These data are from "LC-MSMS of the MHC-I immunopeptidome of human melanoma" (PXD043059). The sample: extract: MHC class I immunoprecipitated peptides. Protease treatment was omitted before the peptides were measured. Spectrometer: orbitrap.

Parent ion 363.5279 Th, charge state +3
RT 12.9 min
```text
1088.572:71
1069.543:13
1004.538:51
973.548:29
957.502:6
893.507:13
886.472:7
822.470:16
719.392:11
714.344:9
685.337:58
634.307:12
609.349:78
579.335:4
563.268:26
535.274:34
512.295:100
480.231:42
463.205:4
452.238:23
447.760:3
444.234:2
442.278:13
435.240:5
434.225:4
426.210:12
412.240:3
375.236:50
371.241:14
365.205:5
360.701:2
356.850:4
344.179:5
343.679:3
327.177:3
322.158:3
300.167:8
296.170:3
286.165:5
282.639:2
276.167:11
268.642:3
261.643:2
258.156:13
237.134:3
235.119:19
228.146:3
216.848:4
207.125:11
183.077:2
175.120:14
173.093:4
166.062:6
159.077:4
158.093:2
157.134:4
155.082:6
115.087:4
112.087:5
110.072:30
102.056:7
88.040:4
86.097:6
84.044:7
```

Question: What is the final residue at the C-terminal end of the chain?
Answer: R, that is, arginine.

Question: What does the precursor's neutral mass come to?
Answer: Result 1087.562 Da; calc: (m/z − 1.00728) × 3.

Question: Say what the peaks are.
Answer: 175.120 (y1 +R), 276.167 (y2 +T), 375.236 (y3 +V), 512.295 (y4 +H), 609.349 (y5 +P), 973.548 (y8 +ARH), 480.231 (b4), 714.344 (b6 +PH), 158.093 (y1-NH3), 258.156 (y2-H2O), 296.170 (y5-H2O++), 463.205 (b4-NH3), 88.040 (a1), 159.077 (a2), 452.238 (a4), 1088.572 (p), 207.125 (HP-CO internal), 228.146 (AR internal), 235.119 (HP internal), 237.134 (HV internal), 365.205 (ARH internal), 435.240 (PHVT internal), 110.072 (immonium H), 112.087 (immonium R-NH3)

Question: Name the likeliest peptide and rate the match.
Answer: DARHPHVTR
Confidence: 99%